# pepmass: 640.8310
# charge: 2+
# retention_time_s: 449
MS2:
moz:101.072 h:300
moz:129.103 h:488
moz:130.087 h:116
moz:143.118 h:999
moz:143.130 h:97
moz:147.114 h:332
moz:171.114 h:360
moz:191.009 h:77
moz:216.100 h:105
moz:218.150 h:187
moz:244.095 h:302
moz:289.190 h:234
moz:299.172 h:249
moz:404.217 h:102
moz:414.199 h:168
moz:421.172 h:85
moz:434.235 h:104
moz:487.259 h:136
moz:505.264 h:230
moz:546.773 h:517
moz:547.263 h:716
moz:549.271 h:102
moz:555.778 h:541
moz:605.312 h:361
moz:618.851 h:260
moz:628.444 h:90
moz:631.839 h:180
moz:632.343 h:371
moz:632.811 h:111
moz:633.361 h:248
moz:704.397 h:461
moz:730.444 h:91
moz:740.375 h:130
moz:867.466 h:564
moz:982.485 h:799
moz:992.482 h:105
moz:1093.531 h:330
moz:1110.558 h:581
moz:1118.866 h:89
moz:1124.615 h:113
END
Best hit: AVQDYAKTN[Deamidated]AAK (0.99)
Mods: deamidation on N9; Monoisotopic mass: 1279.6408 Da; Share of listed intensity explained: 84%; Bond coverage: 11 of 11; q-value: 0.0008; Protein match: Electron transfer flavoprotein subunit alpha (DEACI_2542, A0A8S0WGG4); Location: 85-96
Peak assignments:
- 101.072: immonium Q
- 129.103: y1-18
- 130.087: y1-17
- 143.118: a2
- 147.114: y1
- 171.114: b2
- 216.100: internal QD-28
- 218.150: y2
- 244.095: internal QD
- 289.190: y3
- 299.172: b3
- 404.217: y4
- 414.199: b4
- 434.235: y8^2
- 487.259: y5-18
- 505.264: y5
- 546.773: y10-18^2
- 547.263: y10-17^2
- 555.778: y10^2
- 605.312: y11^2
- 633.361: y6
- 704.397: y7
- 867.466: y8
- 982.485: y9
- 992.482: b9
- 1093.531: y10-17
- 1110.558: y10

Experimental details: Taxon: Acididesulfobacillus acetoxydans. Sample conditions: strain: DSM 29876; material: cells; medium: anoxic basal medium with glycerol and yeast extract; time: mid-exponential phase; treatment: sulfate as electron acceptor (20 mM sulfate). Digestion: trypsin. Precursors were fragmented using HCD; instrument: Orbitrap Exploris 480.